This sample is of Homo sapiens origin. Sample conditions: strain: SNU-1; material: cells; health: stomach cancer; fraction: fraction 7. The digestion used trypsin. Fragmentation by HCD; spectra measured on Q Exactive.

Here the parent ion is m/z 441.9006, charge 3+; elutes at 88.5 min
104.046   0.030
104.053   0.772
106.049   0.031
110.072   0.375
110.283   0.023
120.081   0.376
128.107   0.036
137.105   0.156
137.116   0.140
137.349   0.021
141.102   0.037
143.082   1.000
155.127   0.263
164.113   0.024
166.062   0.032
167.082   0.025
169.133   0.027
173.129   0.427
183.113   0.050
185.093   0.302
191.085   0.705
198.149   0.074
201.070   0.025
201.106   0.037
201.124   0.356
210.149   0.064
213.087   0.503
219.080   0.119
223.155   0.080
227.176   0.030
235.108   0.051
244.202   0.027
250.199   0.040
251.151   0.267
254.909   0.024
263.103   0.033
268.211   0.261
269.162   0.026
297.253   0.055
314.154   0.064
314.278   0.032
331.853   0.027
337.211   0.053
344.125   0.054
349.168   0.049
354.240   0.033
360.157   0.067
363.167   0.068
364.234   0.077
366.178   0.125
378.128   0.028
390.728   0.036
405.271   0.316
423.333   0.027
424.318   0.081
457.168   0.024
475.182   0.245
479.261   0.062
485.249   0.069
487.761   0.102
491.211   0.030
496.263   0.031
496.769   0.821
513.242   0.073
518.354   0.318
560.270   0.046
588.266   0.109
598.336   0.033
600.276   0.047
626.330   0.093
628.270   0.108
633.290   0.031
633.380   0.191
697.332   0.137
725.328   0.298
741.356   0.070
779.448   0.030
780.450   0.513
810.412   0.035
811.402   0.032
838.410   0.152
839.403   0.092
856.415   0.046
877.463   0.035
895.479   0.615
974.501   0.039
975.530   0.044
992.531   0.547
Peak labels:
155.127	y1+
268.211	y2+
405.271	y3+
518.354	y4+
633.380	y5+
780.450	y6+
390.728	y6++
895.479	y7+
992.531	y8+
496.769	y8++
201.124	b2+
137.116	y1-H2O+
250.199	y2-H2O+
877.463	y7-H2O+
487.761	y8-H2O++
183.113	b2-H2O+
314.154	b3-H2O+
173.129	a2+
185.093	internal-PD-CO
191.085	internal-SM-CO
201.070	internal-SM-H2O
213.087	internal-PD
219.080	internal-SM
223.155	internal-LH-CO
235.108	internal-DF-CO
251.151	internal-LH
263.103	internal-DF
344.125	internal-MPD
360.157	internal-PDF
364.234	internal-LHL
366.178	internal-DLH
378.128	internal-DFD
475.182	internal-PDFD
479.261	internal-DLHL
491.211	internal-DFDL
513.242	internal-FDLH
588.266	internal-PDFDL
725.328	internal-PDFDLH
104.053	M immonium
110.072	H immonium
120.081	F immonium
Possible sequences:
- ISMPDFDLHLK[Label:13C(6)15N(2)], probability 0.99
Modified residues: a heavy SILAC label on K11 | Calculated mass: 1322.6784 Da | Precursor mass error: +1.2 ppm | Explained intensity: 75% | Bonds covered: 9 of 10 | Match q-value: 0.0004 | Species: Homo sapiens | Measured neutral mass: 1322.680 Da | Order taken from the database: I1-S2